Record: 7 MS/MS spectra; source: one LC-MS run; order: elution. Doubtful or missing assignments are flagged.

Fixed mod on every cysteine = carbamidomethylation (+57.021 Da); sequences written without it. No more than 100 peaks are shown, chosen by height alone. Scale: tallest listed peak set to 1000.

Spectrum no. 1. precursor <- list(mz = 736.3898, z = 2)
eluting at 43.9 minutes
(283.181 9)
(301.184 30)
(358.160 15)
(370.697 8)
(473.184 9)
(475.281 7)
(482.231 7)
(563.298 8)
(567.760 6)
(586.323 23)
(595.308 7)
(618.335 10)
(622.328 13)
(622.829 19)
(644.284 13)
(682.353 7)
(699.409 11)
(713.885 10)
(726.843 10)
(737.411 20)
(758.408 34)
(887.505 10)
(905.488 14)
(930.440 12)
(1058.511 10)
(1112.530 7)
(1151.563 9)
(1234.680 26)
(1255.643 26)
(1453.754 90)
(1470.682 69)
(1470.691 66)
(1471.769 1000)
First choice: EVDELKSEAGLPGK
Conf.: 45%
Not ruled out: EVDEIKSEAGLPGK (45%)
These differ only by I and L, which have the same mass.
Interpreted peaks for the leading candidate: 301.184 = y3 | 370.697 = y8-H2O++ | 473.184 = b4 | 622.328 = y12++ | 622.829 = y12++ 13C | 758.408 = y8 | 930.440 = b8 | 1058.511 = b10 | 1471.769 = parent

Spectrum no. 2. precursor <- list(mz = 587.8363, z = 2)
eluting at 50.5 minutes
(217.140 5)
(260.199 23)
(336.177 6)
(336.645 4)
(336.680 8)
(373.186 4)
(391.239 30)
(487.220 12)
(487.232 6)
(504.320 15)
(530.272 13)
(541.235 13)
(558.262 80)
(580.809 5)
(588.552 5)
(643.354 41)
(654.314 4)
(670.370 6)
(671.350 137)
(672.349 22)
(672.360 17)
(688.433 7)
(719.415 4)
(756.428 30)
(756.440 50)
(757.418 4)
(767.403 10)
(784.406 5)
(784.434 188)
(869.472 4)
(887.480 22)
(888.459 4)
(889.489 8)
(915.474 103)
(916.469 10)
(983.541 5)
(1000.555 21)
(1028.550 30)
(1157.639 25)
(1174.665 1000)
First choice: RSENAIIMLK
Conf.: 98%
Not ruled out: nothing close
Calculated mass: 1173.6540 Da; Intensity explained: 93%
Interpreted peaks: 260.199 = y2 | 336.177 = b6++ | 373.186 = b3 | 391.239 = y3 | 487.220 = b4 | 504.320 = y4 | 530.272 = a5 | 541.235 = b5-NH3 | 558.262 = b5 | 643.354 = a6 | 654.314 = b6-NH3 | 671.350 = b6 | 672.349 = b6 13C | 688.433 = y6 | 756.440 = a7 | 767.403 = b7-NH3 | 784.434 = b7 | 887.480 = a8 | 915.474 = b8 | 916.469 = b8 13C | 1000.555 = y9-H2O | 1028.550 = b9 | 1174.665 = parent

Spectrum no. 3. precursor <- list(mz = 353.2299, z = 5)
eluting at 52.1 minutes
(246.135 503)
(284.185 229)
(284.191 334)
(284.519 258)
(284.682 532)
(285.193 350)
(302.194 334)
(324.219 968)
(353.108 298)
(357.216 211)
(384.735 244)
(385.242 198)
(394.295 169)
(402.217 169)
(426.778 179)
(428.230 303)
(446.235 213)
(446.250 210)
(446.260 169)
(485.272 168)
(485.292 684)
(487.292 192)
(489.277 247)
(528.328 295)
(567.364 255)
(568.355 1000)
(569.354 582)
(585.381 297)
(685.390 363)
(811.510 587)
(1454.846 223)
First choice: not identified

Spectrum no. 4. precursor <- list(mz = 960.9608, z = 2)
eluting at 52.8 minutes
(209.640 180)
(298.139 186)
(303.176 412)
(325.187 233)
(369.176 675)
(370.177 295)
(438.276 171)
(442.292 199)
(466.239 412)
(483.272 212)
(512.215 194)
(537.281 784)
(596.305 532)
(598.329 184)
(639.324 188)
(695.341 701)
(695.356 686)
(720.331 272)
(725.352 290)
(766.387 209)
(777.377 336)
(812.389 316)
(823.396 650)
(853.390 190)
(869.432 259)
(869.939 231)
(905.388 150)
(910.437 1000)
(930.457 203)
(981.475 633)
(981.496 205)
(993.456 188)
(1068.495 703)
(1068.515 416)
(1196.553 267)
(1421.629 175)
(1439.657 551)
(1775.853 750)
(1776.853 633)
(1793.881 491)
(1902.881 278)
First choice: no reliable match

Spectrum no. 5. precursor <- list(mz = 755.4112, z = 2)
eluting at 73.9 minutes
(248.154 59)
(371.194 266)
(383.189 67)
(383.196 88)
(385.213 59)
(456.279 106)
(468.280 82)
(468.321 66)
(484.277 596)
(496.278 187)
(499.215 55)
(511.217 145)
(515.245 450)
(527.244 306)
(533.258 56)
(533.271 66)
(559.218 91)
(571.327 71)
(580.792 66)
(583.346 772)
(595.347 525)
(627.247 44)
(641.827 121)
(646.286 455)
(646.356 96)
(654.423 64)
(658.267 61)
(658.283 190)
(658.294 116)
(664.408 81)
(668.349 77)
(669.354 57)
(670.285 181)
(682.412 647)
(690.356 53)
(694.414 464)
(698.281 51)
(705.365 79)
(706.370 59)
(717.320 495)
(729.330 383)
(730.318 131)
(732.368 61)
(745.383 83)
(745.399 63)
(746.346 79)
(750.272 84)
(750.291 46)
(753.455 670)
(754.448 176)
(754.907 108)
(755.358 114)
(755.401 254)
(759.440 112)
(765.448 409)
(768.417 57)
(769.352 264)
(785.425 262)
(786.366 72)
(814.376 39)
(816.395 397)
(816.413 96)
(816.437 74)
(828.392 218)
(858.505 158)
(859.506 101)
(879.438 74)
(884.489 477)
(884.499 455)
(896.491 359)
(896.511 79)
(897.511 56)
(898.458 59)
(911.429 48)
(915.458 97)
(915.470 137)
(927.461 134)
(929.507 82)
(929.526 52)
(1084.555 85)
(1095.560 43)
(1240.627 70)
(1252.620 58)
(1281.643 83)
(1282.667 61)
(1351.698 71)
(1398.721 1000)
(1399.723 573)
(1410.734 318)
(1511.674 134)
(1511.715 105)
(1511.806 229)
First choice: unknown

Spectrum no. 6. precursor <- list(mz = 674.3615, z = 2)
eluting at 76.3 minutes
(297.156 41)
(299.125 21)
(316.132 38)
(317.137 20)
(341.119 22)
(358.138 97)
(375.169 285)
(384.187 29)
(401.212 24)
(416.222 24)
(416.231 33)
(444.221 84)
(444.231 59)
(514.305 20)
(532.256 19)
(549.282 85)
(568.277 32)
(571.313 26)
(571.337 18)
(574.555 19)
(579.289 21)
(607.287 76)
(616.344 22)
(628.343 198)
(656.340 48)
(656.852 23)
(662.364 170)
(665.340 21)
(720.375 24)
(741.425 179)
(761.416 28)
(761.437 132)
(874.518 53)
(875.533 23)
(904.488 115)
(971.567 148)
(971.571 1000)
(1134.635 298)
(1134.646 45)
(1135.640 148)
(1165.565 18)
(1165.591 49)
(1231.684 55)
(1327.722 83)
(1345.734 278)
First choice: no confident match
Part of the spectrum fits: NPYPLVLTCLR (2+), giving 375.169 = b3 | 549.282 = y4 | 662.364 = y5 | 761.437 = y6 | 874.518 = y7 | 971.571 = y8 | 1134.635 = y9 | 1231.684 = y10

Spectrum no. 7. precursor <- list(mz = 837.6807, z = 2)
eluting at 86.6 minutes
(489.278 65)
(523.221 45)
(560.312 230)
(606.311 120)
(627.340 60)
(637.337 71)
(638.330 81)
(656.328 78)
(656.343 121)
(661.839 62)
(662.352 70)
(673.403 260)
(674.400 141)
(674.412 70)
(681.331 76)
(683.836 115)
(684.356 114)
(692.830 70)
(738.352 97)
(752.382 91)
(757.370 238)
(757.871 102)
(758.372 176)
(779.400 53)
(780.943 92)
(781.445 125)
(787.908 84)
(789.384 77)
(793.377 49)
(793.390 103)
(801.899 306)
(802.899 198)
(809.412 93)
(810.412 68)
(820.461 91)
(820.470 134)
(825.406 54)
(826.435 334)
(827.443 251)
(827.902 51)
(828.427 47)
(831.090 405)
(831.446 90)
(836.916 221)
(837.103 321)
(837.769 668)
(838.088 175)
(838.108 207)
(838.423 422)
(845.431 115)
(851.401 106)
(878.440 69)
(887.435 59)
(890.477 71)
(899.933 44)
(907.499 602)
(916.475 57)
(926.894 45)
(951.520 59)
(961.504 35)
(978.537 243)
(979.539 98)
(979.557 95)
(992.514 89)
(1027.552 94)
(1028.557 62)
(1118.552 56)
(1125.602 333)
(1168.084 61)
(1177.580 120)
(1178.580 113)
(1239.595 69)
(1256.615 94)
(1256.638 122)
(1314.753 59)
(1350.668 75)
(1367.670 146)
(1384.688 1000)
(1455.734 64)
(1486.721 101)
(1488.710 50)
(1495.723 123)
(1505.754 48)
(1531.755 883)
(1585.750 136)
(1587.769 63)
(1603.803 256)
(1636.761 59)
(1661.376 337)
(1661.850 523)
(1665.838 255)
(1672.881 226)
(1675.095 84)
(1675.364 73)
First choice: unassigned

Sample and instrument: The digestion used trypsin. What were the spectra measured on? timsTOF HT.